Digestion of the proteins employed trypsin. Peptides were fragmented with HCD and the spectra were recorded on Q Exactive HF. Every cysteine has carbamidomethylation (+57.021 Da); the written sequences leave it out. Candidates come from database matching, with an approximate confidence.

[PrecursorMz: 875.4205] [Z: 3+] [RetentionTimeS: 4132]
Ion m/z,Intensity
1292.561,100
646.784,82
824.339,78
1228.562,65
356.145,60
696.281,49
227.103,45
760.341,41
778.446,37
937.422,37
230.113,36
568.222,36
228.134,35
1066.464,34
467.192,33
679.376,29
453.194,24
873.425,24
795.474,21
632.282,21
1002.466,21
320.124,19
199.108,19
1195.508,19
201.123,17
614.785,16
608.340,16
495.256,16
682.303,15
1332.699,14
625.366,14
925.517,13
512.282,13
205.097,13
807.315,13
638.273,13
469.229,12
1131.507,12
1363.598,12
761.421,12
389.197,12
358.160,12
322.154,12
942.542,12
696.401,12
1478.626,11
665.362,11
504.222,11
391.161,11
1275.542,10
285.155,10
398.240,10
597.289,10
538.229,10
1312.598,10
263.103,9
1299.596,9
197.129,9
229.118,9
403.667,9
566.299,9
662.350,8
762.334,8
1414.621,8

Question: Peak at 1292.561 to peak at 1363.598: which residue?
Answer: With a residue mass of 71.037, alanine (A) matches the gap of 71.037.

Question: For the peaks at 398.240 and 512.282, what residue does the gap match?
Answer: The gap equals 114.042 and corresponds to asparagine (N), which has a residue mass of 114.043.

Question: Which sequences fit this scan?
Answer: LNIGNLAVFGFDAPEEIQQDMM[+15.9949]R [probable, 90%]; alternatively LNIGNLAVFGFDAPEEIQQDM[+15.9949]MR [unlikely, 10%]

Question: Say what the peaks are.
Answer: 205.097: int(FG), 227.103: y3²⁺, 228.134: b2, 263.103: int(FD), 285.155: int(NIG), 320.124: int(GFD), 322.154: y2, 356.145: int(PEE), 389.197: y3-CH4SO, 391.161: int(GFDA), 398.240: b4, 403.667: y6-H2O²⁺, 453.194: y3, 467.192: int(FGFD), 469.229: int(PEEI), 495.256: b5-NH3, 504.222: y4-CH4SO, 512.282: b5, 568.222: y4, 597.289: int(PEEIQ), 608.340: b6-NH3, 614.785: y10-CH4SO²⁺, 625.366: b6, 632.282: y5-CH4SO, 638.273: y10-NH3²⁺, 646.784: y10²⁺, 679.376: b7-NH3, 682.303: y11²⁺, 696.281: y5, 696.401: b7, 760.341: y6-CH4SO, 778.446: b8-NH3, 795.474: b8, 807.315: y6-NH3, 824.339: y6, 873.425: y7-CH4SO, 925.517: b9-NH3, 937.422: y7, 942.542: b9, 1002.466: y8-CH4SO, 1066.464: y8, 1131.507: y9-CH4SO, 1195.508: y9, 1228.562: y10-CH4SO, 1275.542: y10-NH3, 1292.561: y10, 1299.596: y11-CH4SO, 1332.699: b13, 1363.598: y11, 1414.621: y12-CH4SO, 1478.626: y12

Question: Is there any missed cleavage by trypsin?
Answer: No site was missed.

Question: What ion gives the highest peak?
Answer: The identity of the m/z 1292.561 peak is y10: the last 10 residues (PEEIQQDMMR), charge 1+.

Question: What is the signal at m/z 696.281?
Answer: Identity of m/z 696.281: y5 - the last 5 residues (QDMMR), charge 1+.